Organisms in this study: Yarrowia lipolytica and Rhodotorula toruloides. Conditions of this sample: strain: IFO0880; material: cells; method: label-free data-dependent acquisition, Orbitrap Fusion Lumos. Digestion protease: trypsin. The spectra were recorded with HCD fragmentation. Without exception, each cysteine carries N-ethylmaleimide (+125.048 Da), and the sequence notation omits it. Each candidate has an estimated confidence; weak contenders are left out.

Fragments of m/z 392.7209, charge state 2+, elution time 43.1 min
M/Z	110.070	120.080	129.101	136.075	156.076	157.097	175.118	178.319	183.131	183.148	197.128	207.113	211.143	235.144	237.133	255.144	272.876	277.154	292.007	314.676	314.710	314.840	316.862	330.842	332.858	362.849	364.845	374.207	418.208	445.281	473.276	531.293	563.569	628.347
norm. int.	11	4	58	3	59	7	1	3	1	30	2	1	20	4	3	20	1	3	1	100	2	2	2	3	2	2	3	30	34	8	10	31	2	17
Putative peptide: GVPLYVH (99%)
Mods: none
Molecular formula: C38H57N9O9
Precursor error: -0.9 ppm
Matched intensity: 91%
Cleavage: one end was not made by the enzyme
Order taken from the database: G1-V2
Fragment matches: y1 at 156.076 | y2 at 255.144 | y3 at 418.208 | y4 at 531.293 | y5 at 628.347 | y5^2 at 314.676 | b2 at 157.097 | y2-H2O at 237.133 | a2 at 129.101 | internal PL-CO at 183.148 | internal VP at 197.128 | internal PL at 211.143 | internal LY at 277.154 | internal PLY at 374.207 | internal VPLY at 473.276 | imm(H) at 110.070 | imm(Y) at 136.075